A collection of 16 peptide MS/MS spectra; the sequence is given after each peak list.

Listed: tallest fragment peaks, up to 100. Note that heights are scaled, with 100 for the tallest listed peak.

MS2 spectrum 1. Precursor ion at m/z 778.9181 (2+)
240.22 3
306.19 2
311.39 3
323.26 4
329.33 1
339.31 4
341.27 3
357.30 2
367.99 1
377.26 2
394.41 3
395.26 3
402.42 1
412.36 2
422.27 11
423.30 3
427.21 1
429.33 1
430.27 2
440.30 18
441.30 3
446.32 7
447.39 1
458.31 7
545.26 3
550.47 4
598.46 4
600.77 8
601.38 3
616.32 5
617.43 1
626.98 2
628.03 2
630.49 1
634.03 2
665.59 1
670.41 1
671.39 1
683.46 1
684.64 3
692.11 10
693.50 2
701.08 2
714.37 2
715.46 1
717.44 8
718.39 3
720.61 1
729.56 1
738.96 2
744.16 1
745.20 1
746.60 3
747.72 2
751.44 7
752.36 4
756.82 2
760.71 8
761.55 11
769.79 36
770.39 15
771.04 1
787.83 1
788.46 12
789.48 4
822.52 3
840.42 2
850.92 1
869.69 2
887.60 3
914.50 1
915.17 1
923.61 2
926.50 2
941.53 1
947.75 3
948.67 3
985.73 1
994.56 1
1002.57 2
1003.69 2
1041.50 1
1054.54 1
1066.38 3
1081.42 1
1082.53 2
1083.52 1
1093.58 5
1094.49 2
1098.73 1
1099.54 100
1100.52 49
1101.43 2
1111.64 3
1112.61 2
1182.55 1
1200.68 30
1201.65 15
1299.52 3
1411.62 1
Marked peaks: y4 (446.32), y5 +V (545.26), y6 +A (616.32), y7 +T (717.44), y8 +A (788.46), y9 +V (887.60), y11 +PD (1099.54), y11++ (550.47), y12 +T (1200.68), y14++ +TV (701.08), b4 (357.30), b5 +T (458.31), b9 (840.42), b12 +TAV (1111.64), y6-H2O (598.46), y14-H2O++ (692.11), b3-H2O (240.22), b4-H2O (339.31), b5-H2O (440.30), b8-H2O (751.44), b9-H2O (822.52), b10-H2O (923.61), b12-H2O (1093.58), precursor-H2O++ (769.79), y4 isotope (447.39), y6 isotope (617.43), y7 isotope (718.39), b8-H2O isotope (752.36), y8 isotope (789.48), b12-H2O isotope (1094.49), y11 isotope (1100.52), b12 isotope (1112.61), y12 isotope (1201.65)
Candidates, best first:
#1 VGTVTPDVATAVNNAK | very strong
Elemental formula: C66H113N19O24; Calculated mass: 1555.8206 Da; Precursor neutral mass: 1555.822 Da

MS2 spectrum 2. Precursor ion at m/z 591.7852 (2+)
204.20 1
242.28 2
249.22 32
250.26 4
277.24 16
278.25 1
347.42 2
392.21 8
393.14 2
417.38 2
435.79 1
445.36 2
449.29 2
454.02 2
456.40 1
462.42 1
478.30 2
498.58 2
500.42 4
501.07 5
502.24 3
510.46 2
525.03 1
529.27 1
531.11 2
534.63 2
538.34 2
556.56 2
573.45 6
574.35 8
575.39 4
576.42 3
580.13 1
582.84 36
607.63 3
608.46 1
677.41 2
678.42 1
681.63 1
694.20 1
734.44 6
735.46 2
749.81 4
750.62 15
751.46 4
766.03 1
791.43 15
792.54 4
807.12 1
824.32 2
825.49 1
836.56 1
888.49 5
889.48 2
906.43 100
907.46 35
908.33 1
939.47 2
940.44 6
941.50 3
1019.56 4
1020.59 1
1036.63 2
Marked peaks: y7 (734.44), y8 +G (791.43), y9 +D (906.43), b2 +YI (277.24), b3 +D (392.21), b4 +G (449.29), b10 (1036.63), y2-H2O (242.28), y9-H2O (888.49), a2 (249.22), precursor-H2O++ (582.84), b3 isotope (393.14), y7 isotope (735.46), y8 isotope (792.54), y9 isotope (907.46)
Candidates, best first:
#1 YIDGGTNDSIK | very strong
Elemental formula: C50H79N13O20; Calculated mass: 1181.5564 Da; Precursor neutral mass: 1181.556 Da

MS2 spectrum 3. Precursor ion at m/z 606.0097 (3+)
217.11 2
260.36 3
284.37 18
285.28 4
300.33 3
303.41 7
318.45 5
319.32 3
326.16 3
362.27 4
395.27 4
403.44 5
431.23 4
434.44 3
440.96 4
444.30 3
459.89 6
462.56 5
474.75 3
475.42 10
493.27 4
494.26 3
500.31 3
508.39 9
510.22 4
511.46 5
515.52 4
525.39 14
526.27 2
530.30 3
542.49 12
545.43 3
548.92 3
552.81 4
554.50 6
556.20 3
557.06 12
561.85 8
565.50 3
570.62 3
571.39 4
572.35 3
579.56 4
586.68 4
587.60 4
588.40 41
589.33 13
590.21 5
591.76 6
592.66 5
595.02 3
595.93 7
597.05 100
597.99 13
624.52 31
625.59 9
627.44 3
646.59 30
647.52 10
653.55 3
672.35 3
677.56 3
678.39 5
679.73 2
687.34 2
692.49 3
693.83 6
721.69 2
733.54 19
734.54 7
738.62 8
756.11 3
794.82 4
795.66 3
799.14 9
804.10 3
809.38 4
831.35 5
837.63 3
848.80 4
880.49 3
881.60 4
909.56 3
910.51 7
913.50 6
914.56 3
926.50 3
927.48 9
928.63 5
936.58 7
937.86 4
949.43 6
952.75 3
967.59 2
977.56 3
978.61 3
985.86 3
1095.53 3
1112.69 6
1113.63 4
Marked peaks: y4 (508.39), y7 +GAP (733.54), y8 +F (880.49), y12++ (597.05), y13++ +V (646.59), b5 (525.39), b6 +V (624.52), b10 (936.58), b11++ +F (542.49), b5 isotope (526.27), b6 isotope (625.59), y7 isotope (734.54)
Candidates, best first:
#1 LNIALVPGSAFGAPGYIR | very strong
Elemental formula: C85H134N22O22; Calculated mass: 1815.0043 Da; Precursor neutral mass: 1815.007 Da

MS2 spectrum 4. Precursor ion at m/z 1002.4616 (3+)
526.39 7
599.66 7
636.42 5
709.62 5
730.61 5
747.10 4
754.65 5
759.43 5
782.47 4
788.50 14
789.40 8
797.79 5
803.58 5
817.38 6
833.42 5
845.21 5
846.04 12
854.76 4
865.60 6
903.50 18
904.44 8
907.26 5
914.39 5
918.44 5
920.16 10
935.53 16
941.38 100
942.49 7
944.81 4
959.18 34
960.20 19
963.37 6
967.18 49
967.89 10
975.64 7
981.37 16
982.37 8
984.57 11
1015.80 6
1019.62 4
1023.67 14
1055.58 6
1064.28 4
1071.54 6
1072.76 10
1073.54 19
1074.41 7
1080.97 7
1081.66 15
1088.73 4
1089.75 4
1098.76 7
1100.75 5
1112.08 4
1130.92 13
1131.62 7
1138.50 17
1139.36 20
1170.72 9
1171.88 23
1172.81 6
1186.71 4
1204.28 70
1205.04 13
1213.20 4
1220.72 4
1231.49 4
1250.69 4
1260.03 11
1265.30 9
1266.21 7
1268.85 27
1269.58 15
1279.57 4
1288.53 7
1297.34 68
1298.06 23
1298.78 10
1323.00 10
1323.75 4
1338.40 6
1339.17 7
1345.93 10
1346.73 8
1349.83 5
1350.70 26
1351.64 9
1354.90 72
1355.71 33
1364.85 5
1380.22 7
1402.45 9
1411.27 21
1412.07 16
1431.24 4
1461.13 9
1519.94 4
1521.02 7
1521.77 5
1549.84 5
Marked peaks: y6 (759.43), y8 +GS (903.50), y15++ (918.44), y16++ +P (967.18), y17++ +L (1023.67), y19++ +DD (1138.50), y20++ +M (1204.28), y21++ +E (1268.85), y22++ +G (1297.34), y23++ +D (1354.90), y24++ +L (1411.27), y24+++ (941.38), b10 (1073.54), b11 +P (1170.72), b10-H2O (1055.58), y8 isotope (904.44), b10 isotope (1074.41)
Candidates, best first:
#1 AILDGEMDDLPEQAFYM[Oxidation]M[Oxidation]GSIDEVRK | very strong
Elemental formula: C128H201N31O46S3; Calculated mass: 3004.3504 Da; Precursor neutral mass: 3004.363 Da

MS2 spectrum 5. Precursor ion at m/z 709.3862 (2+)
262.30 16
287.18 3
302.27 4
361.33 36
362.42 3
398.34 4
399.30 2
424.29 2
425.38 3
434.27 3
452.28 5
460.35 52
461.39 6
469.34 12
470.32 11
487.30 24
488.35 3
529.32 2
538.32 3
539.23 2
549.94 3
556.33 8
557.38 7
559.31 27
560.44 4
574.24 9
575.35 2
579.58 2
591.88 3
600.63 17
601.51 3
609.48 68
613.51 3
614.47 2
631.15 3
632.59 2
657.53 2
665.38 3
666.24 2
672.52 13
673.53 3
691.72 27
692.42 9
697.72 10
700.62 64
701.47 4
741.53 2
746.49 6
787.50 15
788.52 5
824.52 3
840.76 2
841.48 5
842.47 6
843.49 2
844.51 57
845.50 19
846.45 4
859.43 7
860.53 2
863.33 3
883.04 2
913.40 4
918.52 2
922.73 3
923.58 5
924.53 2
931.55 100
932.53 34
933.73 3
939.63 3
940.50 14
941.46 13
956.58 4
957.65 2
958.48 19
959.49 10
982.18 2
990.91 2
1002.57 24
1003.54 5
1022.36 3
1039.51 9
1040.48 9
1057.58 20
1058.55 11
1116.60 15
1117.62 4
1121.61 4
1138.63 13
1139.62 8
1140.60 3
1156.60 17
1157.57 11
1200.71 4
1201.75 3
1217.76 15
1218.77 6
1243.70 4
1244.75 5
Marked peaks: y2 +SR (262.30), y3 +V (361.33), y4 +V (460.35), y5 +V (559.31), y6 +L (672.52), y7 +D (787.50), y8 +G (844.51), y9 +S (931.55), y10 +A (1002.57), y11 +N (1116.60), y12 +T (1217.76), y12++ (609.48), b3 +SIT (302.27), b5 +NA (487.30), b6 +S (574.24), b8 +GD (746.49), b9 +L (859.43), b10 +V (958.48), b11 +V (1057.58), b12 +V (1156.60), b13 +S (1243.70), y12-NH3 (1200.71), b5-H2O (469.34), b6-H2O (556.33), b9-H2O (841.48), b9-NH3 (842.47), b10-H2O (940.50), b11-H2O (1039.51), b11-NH3 (1040.48), b12-H2O (1138.63), precursor-H2O++ (700.62), y3 isotope (362.42), y4 isotope (461.39), b5 isotope (488.35), y5 isotope (560.44), b6 isotope (575.35), y6 isotope (673.53), y7 isotope (788.52), b9-NH3 isotope (843.49), y8 isotope (845.50), b9 isotope (860.53), y9 isotope (932.53), b10 isotope (959.49), y10 isotope (1003.54), b11 isotope (1058.55), y11 isotope (1117.62), b12 isotope (1157.57), y12-NH3 isotope (1201.75), y12 isotope (1218.77)
Candidates, best first:
#1 SITNASGDLVVVSR | very strong
Elemental formula: C59H104N18O22; Calculated mass: 1416.7573 Da; Precursor neutral mass: 1416.758 Da

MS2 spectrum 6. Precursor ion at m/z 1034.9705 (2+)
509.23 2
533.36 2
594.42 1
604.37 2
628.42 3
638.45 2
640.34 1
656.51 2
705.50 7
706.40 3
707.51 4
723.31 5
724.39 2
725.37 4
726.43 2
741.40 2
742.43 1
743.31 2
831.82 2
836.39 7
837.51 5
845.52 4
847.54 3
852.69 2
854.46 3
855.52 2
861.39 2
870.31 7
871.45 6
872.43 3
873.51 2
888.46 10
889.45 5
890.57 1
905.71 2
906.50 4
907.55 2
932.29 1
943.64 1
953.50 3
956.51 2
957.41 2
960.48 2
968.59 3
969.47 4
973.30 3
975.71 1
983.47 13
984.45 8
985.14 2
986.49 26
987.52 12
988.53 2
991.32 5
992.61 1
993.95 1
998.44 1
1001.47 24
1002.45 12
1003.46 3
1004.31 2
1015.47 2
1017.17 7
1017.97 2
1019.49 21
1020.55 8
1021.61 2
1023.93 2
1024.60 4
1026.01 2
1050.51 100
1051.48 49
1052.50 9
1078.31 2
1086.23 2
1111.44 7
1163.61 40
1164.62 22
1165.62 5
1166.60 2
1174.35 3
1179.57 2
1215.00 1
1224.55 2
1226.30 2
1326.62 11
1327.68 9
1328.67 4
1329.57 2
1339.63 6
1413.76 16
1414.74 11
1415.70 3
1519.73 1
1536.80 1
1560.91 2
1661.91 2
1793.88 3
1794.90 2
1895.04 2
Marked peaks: y5 (604.37), y6 +T (705.50), y8 +TM[Oxidation] (953.50), y9 +P (1050.51), y10 +L (1163.61), y11 +Y (1326.62), y12 +S (1413.76), y12++ (707.51), y13 +F (1560.91), y16++ +FET (969.47), b7 (906.50), b8 +L (1019.49), b15 (1793.88), b6-H2O (725.37), b7-H2O (888.46), b8-H2O (1001.47), a5 (628.42), precursor-H2O++ (1026.01), y6 isotope (706.40), b6-H2O isotope (726.43), b7-H2O isotope (889.45), b7 isotope (907.55), b8-H2O isotope (1002.45), b8 isotope (1020.55), y9 isotope (1051.48), y10 isotope (1164.62), y11 isotope (1327.68), y12 isotope (1414.74), b15 isotope (1794.90)
Candidates, best first:
#1 MFETFSYLPTM[Oxidation]TAEQTR | very strong
Elemental formula: C91H137N21O30S2; Calculated mass: 2067.9282 Da; Precursor neutral mass: 2067.926 Da

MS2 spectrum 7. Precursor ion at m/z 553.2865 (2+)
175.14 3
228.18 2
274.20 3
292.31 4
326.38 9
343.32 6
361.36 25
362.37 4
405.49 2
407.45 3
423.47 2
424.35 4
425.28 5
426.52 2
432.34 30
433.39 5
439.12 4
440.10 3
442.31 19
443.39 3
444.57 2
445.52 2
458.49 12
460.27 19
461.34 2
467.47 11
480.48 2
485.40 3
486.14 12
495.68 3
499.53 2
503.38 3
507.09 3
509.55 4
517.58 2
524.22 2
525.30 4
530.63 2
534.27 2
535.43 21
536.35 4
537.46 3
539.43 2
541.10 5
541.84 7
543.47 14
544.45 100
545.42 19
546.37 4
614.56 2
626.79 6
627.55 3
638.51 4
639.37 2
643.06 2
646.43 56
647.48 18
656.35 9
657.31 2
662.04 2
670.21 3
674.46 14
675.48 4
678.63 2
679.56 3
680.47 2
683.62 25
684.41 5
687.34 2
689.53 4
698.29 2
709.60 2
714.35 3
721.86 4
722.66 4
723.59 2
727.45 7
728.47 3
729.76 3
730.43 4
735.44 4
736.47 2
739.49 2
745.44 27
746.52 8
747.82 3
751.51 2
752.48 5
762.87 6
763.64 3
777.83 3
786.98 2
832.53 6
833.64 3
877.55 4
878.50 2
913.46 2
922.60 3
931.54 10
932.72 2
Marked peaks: y1 +R (175.14), y3 +AW (432.34), y4 +L (545.42), y5 +T (646.43), y7 +SV (832.53), y8++ +T (467.47), b3 +GDT (274.20), b5 +SV (460.27), b7 +TL (674.46), b9 +AW (931.54), y8-H2O++ (458.49), b5-H2O (442.31), b6-H2O (543.47), b7-H2O (656.35), b9-H2O (913.46), y2 or b4 (361.36), b8 or y6 (745.44), precursor-H2O++ (544.45), y3 isotope (433.39), b5-H2O isotope (443.39), b5 isotope (461.34), y4 isotope (546.37), y5 isotope (647.48), b7-H2O isotope (657.31), b7 isotope (675.48), y7 isotope (833.64), b9 isotope (932.72)
Candidates, best first:
#1 GDTSVTLAWR | very strong
Elemental formula: C48H76N14O16; Calculated mass: 1104.5564 Da; Precursor neutral mass: 1104.558 Da

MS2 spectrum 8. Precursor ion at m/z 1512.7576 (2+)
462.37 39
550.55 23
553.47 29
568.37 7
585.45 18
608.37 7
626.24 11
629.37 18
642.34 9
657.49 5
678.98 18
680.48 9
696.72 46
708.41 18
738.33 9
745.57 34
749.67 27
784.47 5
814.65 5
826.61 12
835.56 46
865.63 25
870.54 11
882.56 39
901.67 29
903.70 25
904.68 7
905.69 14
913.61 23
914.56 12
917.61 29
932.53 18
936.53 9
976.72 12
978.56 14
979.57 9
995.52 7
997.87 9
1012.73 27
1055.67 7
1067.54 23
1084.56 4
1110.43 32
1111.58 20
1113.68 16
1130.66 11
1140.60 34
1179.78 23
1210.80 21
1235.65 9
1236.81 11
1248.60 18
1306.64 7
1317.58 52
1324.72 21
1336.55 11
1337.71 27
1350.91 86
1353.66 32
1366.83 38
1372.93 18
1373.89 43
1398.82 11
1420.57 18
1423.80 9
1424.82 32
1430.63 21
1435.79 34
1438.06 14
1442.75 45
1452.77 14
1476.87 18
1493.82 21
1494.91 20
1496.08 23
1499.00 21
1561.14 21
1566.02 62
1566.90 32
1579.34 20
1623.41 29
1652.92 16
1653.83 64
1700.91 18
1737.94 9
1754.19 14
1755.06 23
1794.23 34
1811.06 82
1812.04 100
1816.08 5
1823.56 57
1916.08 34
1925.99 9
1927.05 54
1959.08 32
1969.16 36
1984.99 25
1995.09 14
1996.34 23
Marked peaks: y4 (462.37), y8 (882.56), y12 (1324.72), y13 +Q (1452.77), y14 +L (1566.02), y15 +S (1652.92), y17 +GT (1811.06), y18 +D (1925.99), b7 (585.45), b11 (913.61), b12 +V (1012.73), b16 (1372.93), b19 +SLQ (1700.91), b20 +D (1816.08), y5-NH3 (608.37), y8-NH3 (865.63), y12-H2O (1306.64), y13-NH3 (1435.79), y19-H2O (1995.09), b7-NH3 (568.37), b8-H2O (680.48), b12-NH3 (995.52), a10 (814.65), b11 isotope (914.56), y14 isotope (1566.90), y17 isotope (1812.04)
Candidates, best first:
#1 AGQVAASLSGAVSDGTSLQDVIDSVAYSIDK | very strong
Elemental formula: C128H210N34O50; Calculated mass: 3023.4935 Da; Precursor neutral mass: 3023.501 Da

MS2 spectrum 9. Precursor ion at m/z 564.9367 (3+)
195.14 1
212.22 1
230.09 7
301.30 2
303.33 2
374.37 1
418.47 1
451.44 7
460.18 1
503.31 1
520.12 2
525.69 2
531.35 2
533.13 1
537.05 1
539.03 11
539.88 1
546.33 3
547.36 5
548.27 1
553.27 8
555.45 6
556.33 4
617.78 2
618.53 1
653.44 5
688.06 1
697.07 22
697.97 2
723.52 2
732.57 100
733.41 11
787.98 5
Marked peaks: y2 +RK (303.33), y4 +ID (531.35), y12++ (653.44), y13++ +S (697.07), y14++ +A (732.57), b2 +TQ (230.09), b3 +A (301.30), a6 (546.33)
Candidates, best first:
#1 TQASADDVSATDIDRK | very strong
Elemental formula: C67H113N21O30; Calculated mass: 1691.7962 Da; Precursor neutral mass: 1691.788 Da

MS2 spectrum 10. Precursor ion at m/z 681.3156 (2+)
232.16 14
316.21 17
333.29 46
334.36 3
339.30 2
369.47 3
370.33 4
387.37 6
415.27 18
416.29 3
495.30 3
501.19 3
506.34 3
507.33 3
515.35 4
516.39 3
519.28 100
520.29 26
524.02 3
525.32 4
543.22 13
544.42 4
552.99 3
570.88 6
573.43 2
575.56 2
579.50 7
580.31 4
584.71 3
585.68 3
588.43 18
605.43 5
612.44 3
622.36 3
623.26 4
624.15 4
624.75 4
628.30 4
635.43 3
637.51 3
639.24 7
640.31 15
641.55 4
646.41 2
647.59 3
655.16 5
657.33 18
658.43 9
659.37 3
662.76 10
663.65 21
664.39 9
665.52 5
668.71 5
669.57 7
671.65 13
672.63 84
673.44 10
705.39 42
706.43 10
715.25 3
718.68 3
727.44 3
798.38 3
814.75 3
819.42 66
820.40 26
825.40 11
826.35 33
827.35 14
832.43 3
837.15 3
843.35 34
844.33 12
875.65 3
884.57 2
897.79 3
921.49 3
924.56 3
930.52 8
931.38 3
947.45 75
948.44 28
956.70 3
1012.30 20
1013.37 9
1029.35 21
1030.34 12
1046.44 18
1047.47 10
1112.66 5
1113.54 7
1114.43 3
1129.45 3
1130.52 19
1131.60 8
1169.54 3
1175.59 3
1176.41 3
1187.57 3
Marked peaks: y2 +GR (232.16), y3 +T (333.29), y4 +W (519.28), y5 +W (705.39), y6 +N (819.42), y7 +Q (947.45), y8 +V (1046.44), y9 +E (1175.59), y9++ (588.43), b4 (415.27), b5 +Q (543.22), b6 +N (657.33), b7 +W (843.35), b8 +W (1029.35), b9 +T (1130.52), b10 +G (1187.57), y7-NH3 (930.52), b5-H2O (525.32), b6-H2O (639.24), b6-NH3 (640.31), b7-H2O (825.40), b7-NH3 (826.35), b9-NH3 (1113.54), b10-H2O (1169.54), b3 or y3-NH3 (316.21), precursor-H2O++ (672.63), b4 isotope (416.29), y4 isotope (520.29), b5 isotope (544.42), b6 isotope (658.43), y5 isotope (706.43), y6 isotope (820.40), b7-NH3 isotope (827.35), b7 isotope (844.33), y7-NH3 isotope (931.38), y7 isotope (948.44), b8 isotope (1030.34), y8 isotope (1047.47), b9-NH3 isotope (1114.43), b9 isotope (1131.60), y9 isotope (1176.41)
Candidates, best first:
#1 GEEVQNWWTGR | very strong
Elemental formula: C60H84N18O19; Calculated mass: 1360.6160 Da; Precursor neutral mass: 1360.617 Da

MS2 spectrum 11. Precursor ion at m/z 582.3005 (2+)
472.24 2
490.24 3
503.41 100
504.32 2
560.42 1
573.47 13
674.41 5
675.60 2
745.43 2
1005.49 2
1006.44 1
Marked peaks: y6 (674.41), y7 +A (745.43), y9 +PY (1005.49), y9++ (503.41), b5 (490.24), b5-H2O (472.24), precursor-H2O++ (573.47), y6 isotope (675.60), y9 isotope (1006.44)
Candidates, best first:
#1 GTPYAPLTESK | strong
Elemental formula: C52H82N12O18; Calculated mass: 1162.5870 Da; Precursor neutral mass: 1162.586 Da

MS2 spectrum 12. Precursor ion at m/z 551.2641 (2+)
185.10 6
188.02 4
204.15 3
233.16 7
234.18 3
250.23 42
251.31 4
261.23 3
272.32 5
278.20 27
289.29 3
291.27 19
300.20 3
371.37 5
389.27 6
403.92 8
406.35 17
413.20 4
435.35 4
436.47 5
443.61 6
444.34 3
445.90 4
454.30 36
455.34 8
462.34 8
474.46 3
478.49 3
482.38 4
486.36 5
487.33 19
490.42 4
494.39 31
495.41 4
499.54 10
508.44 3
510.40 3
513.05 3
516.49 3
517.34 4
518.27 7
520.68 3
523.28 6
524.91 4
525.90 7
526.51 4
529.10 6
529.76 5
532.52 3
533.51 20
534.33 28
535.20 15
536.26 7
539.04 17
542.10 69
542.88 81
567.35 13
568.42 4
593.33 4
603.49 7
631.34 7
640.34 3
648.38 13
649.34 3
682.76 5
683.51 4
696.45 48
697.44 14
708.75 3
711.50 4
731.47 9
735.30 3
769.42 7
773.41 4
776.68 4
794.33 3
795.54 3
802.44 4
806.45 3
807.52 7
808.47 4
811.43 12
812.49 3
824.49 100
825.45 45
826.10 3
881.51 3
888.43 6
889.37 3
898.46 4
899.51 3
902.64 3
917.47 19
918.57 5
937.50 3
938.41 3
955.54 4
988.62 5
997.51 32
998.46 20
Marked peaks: y2 +GK (204.15), y3 +S (291.27), y4 +Y (454.30), y5 +I (567.35), y6 +E (696.45), y7 +Q (824.49), y8++ +Y (494.39), b2 +NY (278.20), b3 +Q (406.35), b5 +EI (648.38), b6 +Y (811.43), b7 +S (898.46), b8 +G (955.54), y7-H2O (806.45), b2-NH3 (261.23), b3-NH3 (389.27), b4-H2O (517.34), b4-NH3 (518.27), b5-NH3 (631.34), b7-NH3 (881.51), b8-H2O (937.50), a2 (250.23), precursor-H2O++ (542.10), y4 isotope (455.34), y5 isotope (568.42), b5 isotope (649.34), y6 isotope (697.44), b6 isotope (812.49), y7 isotope (825.45)
Candidates, best first:
#1 NYQEIYSGK | very strong
Elemental formula: C49H72N12O17; Calculated mass: 1100.5138 Da; Precursor neutral mass: 1100.514 Da

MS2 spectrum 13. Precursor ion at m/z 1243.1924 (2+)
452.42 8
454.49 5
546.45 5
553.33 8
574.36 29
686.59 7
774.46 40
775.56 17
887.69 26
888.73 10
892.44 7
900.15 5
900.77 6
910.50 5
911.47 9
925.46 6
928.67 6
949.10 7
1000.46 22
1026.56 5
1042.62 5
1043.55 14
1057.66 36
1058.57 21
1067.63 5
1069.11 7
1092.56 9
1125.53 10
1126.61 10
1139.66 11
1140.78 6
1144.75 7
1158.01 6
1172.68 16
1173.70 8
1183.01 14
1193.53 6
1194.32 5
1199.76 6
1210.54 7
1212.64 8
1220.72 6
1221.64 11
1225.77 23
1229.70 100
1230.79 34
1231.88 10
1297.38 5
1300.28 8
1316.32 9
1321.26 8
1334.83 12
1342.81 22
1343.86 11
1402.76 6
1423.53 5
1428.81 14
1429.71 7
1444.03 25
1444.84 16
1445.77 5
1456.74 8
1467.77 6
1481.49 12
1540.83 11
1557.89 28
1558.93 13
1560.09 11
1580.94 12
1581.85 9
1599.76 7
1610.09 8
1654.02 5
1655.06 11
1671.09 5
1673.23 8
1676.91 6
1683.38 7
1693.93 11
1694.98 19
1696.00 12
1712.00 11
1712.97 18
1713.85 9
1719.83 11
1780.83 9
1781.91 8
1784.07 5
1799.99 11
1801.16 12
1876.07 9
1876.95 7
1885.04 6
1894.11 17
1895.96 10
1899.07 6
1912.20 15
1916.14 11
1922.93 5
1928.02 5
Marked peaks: y6 (574.36), y8 +SI (774.46), y9 +I (887.69), y11 +GL (1057.66), y12 +D (1172.68), y13 +G (1229.70), y14 +L (1342.81), y16 +NT (1557.89), y17 +L (1671.09), y18 +E (1799.99), b10 (1042.62), b14 (1428.81), b17 +GLI (1712.00), y13-NH3 (1212.64), y16-NH3 (1540.83), y17-NH3 (1654.02), y19-H2O++ (949.10), b6-H2O (553.33), b9-H2O (910.50), b11-H2O (1125.53), b11-NH3 (1126.61), b15-H2O (1467.77), b17-H2O (1693.93), b17-NH3 (1694.98), b19-H2O (1894.11), y8 isotope (775.56), y9 isotope (888.73), y11 isotope (1058.57), y12 isotope (1173.70), y13 isotope (1230.79), y14 isotope (1343.86), b14 isotope (1429.71), y16 isotope (1558.93), b17-NH3 isotope (1696.00), y18 isotope (1801.16)
Candidates, best first:
#1 VSALTVDELNTLGDGLISISAVAVK | very strong
Elemental formula: C109H189N27O38; Calculated mass: 2484.3687 Da; Precursor neutral mass: 2484.370 Da

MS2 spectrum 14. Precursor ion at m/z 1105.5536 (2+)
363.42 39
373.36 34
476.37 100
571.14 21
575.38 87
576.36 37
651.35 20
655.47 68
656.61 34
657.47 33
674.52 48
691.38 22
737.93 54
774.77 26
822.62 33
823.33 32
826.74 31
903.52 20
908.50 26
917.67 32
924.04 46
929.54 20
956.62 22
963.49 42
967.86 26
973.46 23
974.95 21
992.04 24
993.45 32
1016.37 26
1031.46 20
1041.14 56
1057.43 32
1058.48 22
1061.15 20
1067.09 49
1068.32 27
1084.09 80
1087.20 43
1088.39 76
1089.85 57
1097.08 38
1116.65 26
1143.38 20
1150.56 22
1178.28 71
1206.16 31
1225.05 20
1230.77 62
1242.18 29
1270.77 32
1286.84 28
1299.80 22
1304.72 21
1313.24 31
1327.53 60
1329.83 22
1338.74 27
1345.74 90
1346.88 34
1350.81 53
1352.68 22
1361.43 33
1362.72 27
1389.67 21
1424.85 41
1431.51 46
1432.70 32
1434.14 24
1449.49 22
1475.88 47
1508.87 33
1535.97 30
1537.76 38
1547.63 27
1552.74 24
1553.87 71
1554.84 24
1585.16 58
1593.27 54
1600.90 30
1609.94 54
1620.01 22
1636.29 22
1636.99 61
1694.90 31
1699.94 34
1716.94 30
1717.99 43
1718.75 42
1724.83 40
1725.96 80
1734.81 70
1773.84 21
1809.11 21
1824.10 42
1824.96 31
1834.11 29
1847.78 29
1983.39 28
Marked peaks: y3 +TSR (363.42), y4 +L (476.37), y5 +V (575.38), y6 +V (674.52), y10 (1116.65), y11 +N (1230.77), y12 +D (1345.74), y13 +Y (1508.87), y14 +T (1609.94), y15 +D (1724.83), y16 +V (1824.10), b16 (1734.81), y16-H2O++ (903.52), y5 isotope (576.36), y12 isotope (1346.88), y16 isotope (1824.96)
Candidates, best first:
#1 VESAVDTYDNTNNLVVLTSR | very strong
Elemental formula: C93H152N26O36; Calculated mass: 2209.0863 Da; Precursor neutral mass: 2209.093 Da

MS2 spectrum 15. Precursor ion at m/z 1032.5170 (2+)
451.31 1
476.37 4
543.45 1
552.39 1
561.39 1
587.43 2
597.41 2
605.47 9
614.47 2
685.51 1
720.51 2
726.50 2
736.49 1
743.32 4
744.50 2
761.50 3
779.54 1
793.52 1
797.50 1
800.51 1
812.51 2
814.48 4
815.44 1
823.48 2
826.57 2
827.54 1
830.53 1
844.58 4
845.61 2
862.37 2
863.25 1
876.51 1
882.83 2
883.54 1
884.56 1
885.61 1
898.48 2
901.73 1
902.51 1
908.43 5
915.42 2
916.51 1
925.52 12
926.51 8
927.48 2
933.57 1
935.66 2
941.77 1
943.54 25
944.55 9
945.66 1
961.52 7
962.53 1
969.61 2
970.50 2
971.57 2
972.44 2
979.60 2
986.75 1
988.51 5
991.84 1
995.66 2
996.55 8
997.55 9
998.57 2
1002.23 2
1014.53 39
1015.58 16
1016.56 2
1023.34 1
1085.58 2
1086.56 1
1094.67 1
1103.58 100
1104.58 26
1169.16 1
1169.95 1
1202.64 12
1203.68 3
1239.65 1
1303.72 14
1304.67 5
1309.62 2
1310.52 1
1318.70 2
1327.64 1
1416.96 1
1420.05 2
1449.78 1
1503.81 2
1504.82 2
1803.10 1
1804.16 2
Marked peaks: y4 (476.37), y5 +E (605.47), y8 +TND (935.66), y10 +AP (1103.58), y11 +V (1202.64), y12 +T (1303.72), y14 +SL (1503.81), b7 (761.50), b8 +T (862.37), b9 +V (961.52), b8-H2O (844.58), b9-H2O (943.54), b10-H2O or y9-H2O (1014.53), b8 isotope (863.25), b9 isotope (962.53), y10 isotope (1104.58), y11 isotope (1203.68), y12 isotope (1304.67), y14 isotope (1504.82)
Candidates, best first:
#1 GFNIESLTVAPTNDETLSR | very strong
Elemental formula: C88H142N24O33; Calculated mass: 2063.0171 Da; Precursor neutral mass: 2063.019 Da

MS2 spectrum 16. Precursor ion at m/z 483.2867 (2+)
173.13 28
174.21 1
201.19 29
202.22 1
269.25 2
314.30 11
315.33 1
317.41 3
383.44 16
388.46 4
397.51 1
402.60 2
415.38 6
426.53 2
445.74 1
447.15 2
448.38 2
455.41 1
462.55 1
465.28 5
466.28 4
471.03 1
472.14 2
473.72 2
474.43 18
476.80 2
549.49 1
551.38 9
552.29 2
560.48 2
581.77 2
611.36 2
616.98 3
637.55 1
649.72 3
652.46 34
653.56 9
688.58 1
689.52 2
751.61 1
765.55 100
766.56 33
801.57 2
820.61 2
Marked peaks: y3 +GIK (317.41), y4 +A (388.46), y5 +Y (551.38), y6 +T (652.46), y7 +I (765.55), y7++ (383.44), b2 +SI (201.19), b3 +I (314.30), b4 +T (415.38), b5-H2O (560.48), a2 (173.13), precursor-H2O++ (474.43), y5 isotope (552.29), y6 isotope (653.56), y7 isotope (766.56)
Candidates, best first:
#1 SIITYAGIK | very strong
Elemental formula: C45H76N10O13; Calculated mass: 964.5593 Da; Precursor neutral mass: 964.559 Da

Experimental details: The study's record names Bathymodiolus thermophilus and Bathymodiolus azoricus. Sample details: material: gill tissue. Enzyme used for proteolysis: trypsin. Fragment m/z values are accurate only to about 0.5.